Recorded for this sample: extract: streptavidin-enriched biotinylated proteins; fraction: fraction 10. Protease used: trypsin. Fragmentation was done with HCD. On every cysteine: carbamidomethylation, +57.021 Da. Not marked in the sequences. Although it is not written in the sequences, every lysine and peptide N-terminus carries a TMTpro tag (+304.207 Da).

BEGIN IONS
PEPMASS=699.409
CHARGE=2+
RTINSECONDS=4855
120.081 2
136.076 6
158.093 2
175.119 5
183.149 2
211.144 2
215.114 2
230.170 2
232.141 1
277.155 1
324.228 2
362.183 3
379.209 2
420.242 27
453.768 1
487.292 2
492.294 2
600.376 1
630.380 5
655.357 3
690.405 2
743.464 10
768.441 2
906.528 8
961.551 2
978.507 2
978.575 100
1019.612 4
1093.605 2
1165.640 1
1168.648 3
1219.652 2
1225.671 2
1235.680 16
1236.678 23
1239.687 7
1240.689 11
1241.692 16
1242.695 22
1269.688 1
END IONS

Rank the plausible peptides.
DPILYLFGR
Confidence in the match: confident
Other candidates: none close

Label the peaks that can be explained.
imm F 120.081; imm Y 136.076; y_1-NH3 158.093; y_1 175.119; PI-CO internal 183.149; PI internal 211.144; y_2-NH3 215.114; y_2 232.141; LY internal 277.155; PIL internal 324.228; y_3-NH3 362.183; y_3 379.209; b_1 420.242; PILY internal 487.292; y_4 492.294; PILYL internal 600.376; b_3 630.380; y_5 655.357; precursor-H2O^2+ 690.405; b_4 743.464; y_6 768.441; b_5 906.528; y_8-NH3 961.551; y_8 978.575; b_6 1019.612